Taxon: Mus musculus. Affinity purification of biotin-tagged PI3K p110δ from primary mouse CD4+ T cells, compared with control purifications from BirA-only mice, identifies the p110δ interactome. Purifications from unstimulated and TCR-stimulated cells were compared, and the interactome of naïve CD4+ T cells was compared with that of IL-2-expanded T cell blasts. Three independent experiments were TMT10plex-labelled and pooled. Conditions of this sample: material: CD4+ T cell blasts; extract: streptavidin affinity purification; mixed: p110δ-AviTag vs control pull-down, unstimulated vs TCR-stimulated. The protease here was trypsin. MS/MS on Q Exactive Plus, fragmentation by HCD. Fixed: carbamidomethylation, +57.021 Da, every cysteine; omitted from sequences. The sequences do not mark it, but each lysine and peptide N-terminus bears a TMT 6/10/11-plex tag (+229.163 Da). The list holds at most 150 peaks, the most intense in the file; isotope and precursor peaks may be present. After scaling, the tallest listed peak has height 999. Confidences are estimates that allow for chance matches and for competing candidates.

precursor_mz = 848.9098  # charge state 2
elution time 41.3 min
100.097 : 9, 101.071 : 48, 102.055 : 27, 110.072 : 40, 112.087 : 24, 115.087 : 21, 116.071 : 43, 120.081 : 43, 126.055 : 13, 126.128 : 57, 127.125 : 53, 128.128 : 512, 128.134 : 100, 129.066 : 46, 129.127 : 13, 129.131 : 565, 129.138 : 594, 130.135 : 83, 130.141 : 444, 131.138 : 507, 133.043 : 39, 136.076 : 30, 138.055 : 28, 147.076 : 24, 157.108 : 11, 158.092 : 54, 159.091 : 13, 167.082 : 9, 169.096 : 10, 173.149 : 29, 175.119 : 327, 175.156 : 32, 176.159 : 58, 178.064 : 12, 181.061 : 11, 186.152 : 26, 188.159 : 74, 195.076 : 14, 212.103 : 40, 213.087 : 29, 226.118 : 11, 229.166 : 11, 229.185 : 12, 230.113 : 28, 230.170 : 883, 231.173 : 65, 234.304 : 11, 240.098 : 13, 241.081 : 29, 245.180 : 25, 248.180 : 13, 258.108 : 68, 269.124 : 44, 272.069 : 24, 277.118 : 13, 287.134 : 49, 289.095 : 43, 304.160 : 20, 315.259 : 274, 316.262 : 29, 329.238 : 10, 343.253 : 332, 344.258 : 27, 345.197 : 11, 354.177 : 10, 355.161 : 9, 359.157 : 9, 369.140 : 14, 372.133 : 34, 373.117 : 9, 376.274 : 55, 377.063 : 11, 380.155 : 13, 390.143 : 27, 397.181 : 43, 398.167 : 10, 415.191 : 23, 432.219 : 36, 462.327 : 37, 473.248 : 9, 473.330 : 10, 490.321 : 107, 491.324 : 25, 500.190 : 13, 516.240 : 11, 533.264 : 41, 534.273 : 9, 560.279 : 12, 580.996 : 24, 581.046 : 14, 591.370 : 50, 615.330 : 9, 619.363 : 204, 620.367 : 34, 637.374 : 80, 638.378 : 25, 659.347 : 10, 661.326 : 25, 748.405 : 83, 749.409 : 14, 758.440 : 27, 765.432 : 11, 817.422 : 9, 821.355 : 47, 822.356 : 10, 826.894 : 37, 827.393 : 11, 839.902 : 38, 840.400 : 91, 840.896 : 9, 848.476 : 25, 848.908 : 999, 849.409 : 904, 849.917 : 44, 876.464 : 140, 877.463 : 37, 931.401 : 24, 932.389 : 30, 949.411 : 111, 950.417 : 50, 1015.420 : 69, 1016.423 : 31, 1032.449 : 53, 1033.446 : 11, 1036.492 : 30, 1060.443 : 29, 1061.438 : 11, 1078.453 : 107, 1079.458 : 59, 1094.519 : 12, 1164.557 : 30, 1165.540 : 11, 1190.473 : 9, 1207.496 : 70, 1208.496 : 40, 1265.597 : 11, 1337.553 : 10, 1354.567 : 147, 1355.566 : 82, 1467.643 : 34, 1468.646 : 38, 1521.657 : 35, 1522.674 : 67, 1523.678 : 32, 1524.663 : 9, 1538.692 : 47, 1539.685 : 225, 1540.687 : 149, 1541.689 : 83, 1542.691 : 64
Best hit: IFEEQCQTQER
Assignment confidence: 99%
PTMs: only the fixed ones
Mass error: -2.3 ppm
Share of listed intensity explained: 80%
Bond coverage: 10 of 10
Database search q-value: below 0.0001
Protein match: Phosphatidylinositol 3-kinase regulatory subunit alpha (Pik3r1, P26450)
Precursor neutral mass: 1695.805 Da
Interpreted peaks: 101.071 -> immonium Q, 102.055 -> immonium E, 112.087 -> immonium R-NH3, 120.081 -> immonium F, 126.128 -> reporter, 127.125 -> reporter, 128.128 -> reporter, 128.134 -> reporter, 129.127 -> reporter, 129.131 -> reporter, 129.138 -> reporter, 130.135 -> reporter, 130.141 -> reporter, 131.138 -> reporter, 133.043 -> immonium C(cam), 157.108 -> y1-H2O, 158.092 -> y1-NH3, 175.119 -> y1, 212.103 -> int QT-H2O, 230.113 -> int QT, 230.170 -> cleaved tag, 231.173 -> cleaved tag isotope, 240.098 -> int EQ-H2O, 258.108 -> int EQ, 277.118 -> int FE, 287.134 -> y2-NH3, 289.095 -> int QC, 304.160 -> y2, 315.259 -> a1, 316.262 -> a1 isotope, 343.253 -> b1, 344.258 -> b1 isotope, 359.157 -> int TQE, 372.133 -> int CQT-H2O, 390.143 -> int CQT, 415.191 -> y3-NH3, 432.219 -> y3, 462.327 -> a2, 490.321 -> b2, 491.324 -> b2 isotope, 516.240 -> y4-NH3, 533.264 -> y4, 591.370 -> a3, 619.363 -> b3, 620.367 -> b3 isotope, 661.326 -> y5, 748.405 -> b4, 749.409 -> b4 isotope, 821.355 -> y6, 822.356 -> y6 isotope, 839.902 -> prec-H2O²⁺, 840.400 -> prec-NH3²⁺, 840.896 -> prec-NH3²⁺ isotope, 848.908 -> prec²⁺, 849.409 -> prec²⁺ isotope, 849.917 -> prec²⁺ 2nd isotope, 876.464 -> b5, 877.463 -> b5 isotope, 931.401 -> y7-H2O, 932.389 -> y7-NH3, 949.411 -> y7, 950.417 -> y7 isotope, 1036.492 -> b6, 1060.443 -> y8-H2O, 1061.438 -> y8-H2O isotope, 1078.453 -> y8, 1079.458 -> y8 isotope, 1164.557 -> b7, 1190.473 -> y9-NH3, 1207.496 -> y9, 1208.496 -> y9 isotope, 1265.597 -> b8, 1354.567 -> y10, 1355.566 -> y10 isotope